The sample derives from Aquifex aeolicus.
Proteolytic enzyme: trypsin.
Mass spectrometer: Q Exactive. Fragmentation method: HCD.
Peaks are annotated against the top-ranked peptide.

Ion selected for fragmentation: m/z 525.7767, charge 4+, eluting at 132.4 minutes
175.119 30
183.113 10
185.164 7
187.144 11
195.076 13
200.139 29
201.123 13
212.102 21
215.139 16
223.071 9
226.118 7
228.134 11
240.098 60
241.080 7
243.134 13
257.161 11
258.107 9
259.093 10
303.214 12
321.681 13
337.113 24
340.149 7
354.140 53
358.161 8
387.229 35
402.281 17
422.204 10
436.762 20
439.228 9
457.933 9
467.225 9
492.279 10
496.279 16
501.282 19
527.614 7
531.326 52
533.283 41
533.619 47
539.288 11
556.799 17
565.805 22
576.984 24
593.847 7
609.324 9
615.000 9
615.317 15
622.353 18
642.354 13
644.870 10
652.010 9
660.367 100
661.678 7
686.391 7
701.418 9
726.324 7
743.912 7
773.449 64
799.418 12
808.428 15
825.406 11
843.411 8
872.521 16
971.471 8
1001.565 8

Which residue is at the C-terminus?
That is arginine (R).

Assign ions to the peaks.
- 175.119: y1
- 200.139: int. NL-28
- 215.139: int. LE-28
- 228.134: int. NL
- 240.098: b2-18
- 241.080: b2-17
- 243.134: int. LE
- 257.161: y4-18^2+
- 258.107: b2
- 259.093: int. EE
- 303.214: y2
- 321.681: y5-18^2+
- 340.149: int. LED-18
- 354.140: b3-18
- 358.161: int. LED
- 387.229: y6^2+
- 402.281: y3
- 436.762: y7^2+
- 457.933: y11^3+
- 467.225: b4-18
- 492.279: y8-18^2+
- 496.279: y12^3+
- 501.282: y8^2+
- 531.326: y4
- 539.288: y13^3+
- 556.799: y9-18^2+
- 565.805: y9^2+
- 576.984: y14^3+
- 615.000: y15^3+
- 622.353: y10^2+
- 642.354: y5-18
- 660.367: y5
- 686.391: y11^2+
- 743.912: y12^2+
- 773.449: y6
- 799.418: y13-18^2+
- 808.428: y13^2+
- 872.521: y7
- 1001.565: y8

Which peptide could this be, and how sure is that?
1) EQNLEDKLEEVLEEVKR, near certain, 99%

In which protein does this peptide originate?
Oxaloacetate decarboxylase alpha chain (oadA, O67544), residues 311 to 327.

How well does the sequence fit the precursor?
The error is +1.5 ppm relative to the theoretical m/z of 525.7759.